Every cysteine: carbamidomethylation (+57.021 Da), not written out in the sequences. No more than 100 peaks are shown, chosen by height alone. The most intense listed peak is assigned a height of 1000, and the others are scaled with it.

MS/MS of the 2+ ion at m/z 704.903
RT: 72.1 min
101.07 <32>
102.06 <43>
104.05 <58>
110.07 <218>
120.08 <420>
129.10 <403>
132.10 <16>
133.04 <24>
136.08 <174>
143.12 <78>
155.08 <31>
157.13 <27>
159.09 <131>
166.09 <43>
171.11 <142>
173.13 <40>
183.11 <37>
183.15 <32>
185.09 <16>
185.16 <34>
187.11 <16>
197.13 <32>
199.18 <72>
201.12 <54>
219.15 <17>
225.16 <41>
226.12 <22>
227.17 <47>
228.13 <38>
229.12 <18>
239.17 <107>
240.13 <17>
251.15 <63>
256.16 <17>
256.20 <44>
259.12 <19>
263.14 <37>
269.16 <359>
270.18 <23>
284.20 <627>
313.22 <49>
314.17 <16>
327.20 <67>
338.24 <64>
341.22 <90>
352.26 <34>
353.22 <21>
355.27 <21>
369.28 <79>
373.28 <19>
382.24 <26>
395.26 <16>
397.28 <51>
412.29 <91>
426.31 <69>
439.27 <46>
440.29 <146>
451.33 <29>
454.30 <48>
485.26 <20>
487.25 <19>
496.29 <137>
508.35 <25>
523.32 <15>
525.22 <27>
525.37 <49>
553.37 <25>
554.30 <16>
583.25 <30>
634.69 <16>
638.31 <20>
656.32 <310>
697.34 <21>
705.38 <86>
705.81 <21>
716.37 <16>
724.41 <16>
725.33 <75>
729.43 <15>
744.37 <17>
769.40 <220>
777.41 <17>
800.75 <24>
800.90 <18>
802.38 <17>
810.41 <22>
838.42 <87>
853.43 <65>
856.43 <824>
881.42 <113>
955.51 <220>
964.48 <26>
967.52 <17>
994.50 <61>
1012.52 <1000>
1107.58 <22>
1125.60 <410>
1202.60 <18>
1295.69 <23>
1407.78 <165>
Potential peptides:
1. LGILGVSICGGIHL, 0.99
Mods: only the fixed ones; Theoretical neutral mass: 1407.7908 Da; Matched intensity: 62%; Bond coverage: 12 of 13; Source protein: Gastrokine-2 (Gkn2, Q9CQS6); Residues: 171-184; Species: Mus musculus; Stretches of unproven order: L1-G2
Peak annotations: 132.10 [y1]; 269.16 [y2]; 382.24 [y3]; 439.27 [y4]; 496.29 [y5]; 656.32 [y6]; 769.40 [y7]; 856.43 [y8]; 955.51 [y9]; 1012.52 [y10]; 1125.60 [y11]; 171.11 [b2]; 284.20 [b3]; 397.28 [b4]; 454.30 [b5]; 553.37 [b6]; 251.15 [y2-18]; 838.42 [y8-18]; 554.30 [y11-18^2]; 143.12 [a2]; 256.20 [a3]; 369.28 [a4]; 426.31 [a5]; 525.37 [a6]; 173.13 [SI-28 internal]; 183.11 [SI-18 internal]; 187.11 [VS internal]; 199.18 [IL-28 internal]; 201.12 [SI internal]; 227.17 [IL internal]; 228.13 [GGI internal]; 270.18 [LGV internal]; 341.22 [GILG internal]; 110.07 [imm. H]; 133.04 [imm. C(cam)]

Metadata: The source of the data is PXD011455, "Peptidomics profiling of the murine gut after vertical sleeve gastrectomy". The specimen is from Mus musculus. Experimental condition: extract: 80% acetonitrile supernatant, HLB solid phase extraction, reduced and alkylated peptides. Measurement was carried out with no protease digestion. The experiment used Q Exactive as its mass spectrometer.